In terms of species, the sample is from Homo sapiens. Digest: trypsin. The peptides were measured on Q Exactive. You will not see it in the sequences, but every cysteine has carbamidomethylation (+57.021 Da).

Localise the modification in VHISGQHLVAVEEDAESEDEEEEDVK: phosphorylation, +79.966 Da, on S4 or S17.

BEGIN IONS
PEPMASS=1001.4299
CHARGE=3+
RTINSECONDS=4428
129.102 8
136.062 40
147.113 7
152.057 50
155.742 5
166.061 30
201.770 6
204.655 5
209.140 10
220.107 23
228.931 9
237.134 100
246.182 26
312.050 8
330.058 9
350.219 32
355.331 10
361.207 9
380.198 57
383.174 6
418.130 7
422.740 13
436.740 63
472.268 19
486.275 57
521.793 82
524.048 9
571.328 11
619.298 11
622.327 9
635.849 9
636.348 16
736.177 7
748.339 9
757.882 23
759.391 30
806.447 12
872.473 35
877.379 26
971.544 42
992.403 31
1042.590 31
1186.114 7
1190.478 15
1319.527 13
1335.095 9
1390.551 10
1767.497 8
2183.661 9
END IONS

Placement on S17 fits b8^2 at 436.740, b9^2 at 486.275 and b10^2 at 521.793; placement on S4 does not. The modification is assigned to S17: VHISGQHLVAVEEDAES[Phospho]EDEEEEDVK.

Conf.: 99%
Ions assigned: 129.102 -> y1-H2O; 147.113 -> y1; 209.140 -> a2; 237.134 -> b2; 246.182 -> y2; 350.219 -> b3; 361.207 -> y3; 380.198 -> b7^2; 436.740 -> b8^2; 486.275 -> b9^2; 521.793 -> b10^2; 571.328 -> b11^2; 619.298 -> y5; 622.327 -> b6; 635.849 -> b12^2; 748.339 -> y6; 757.882 -> b14^2; 759.391 -> b7; 872.473 -> b8; 877.379 -> y7; 971.544 -> b9; 992.403 -> y8; 1042.590 -> b10; 1190.478 -> y10-H3PO4; 1390.551 -> y12-H3PO4